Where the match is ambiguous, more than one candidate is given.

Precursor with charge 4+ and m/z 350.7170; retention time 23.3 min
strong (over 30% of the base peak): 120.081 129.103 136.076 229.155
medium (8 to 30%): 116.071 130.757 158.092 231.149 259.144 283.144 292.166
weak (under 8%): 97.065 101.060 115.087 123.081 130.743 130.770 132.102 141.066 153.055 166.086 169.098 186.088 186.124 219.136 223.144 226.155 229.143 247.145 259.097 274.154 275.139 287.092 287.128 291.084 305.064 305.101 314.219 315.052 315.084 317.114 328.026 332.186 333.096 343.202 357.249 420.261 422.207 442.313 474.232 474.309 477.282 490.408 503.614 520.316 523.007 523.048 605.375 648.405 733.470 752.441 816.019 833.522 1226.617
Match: KFYKGKKYKPL, highly likely
Modifications: none; Chemical formula: C70H110N16O14; Monoisotopic mass: 1398.8387 Da; Mass error: +0.1 ppm; Bonds covered: 6 of 10; Taxon: Homo sapiens; Observed mass: 1398.839 Da
Fragment annotation: 120.081 imm F, 229.155 y2, 136.076 imm Y, 259.144 b2-NH3, 477.282 YKGK internal, 314.219 KGK internal, 648.405 y5, 833.522 y7, 132.102 y1, 520.316 y4, 422.207 b3-NH3, 357.249 y3, 420.261 KKY internal, 752.441 b6, 442.313 KGKK internal

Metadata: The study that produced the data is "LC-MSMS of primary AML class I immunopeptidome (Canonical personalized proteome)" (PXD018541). The sample was taken from Homo sapiens. Recorded for this sample: material: leukemic blasts; clinical group: acute myeloid leukemia; extract: MHC class I peptides. Take into account that no protease digestion was applied to these peptides. For these measurements the instrument was Q Exactive HF.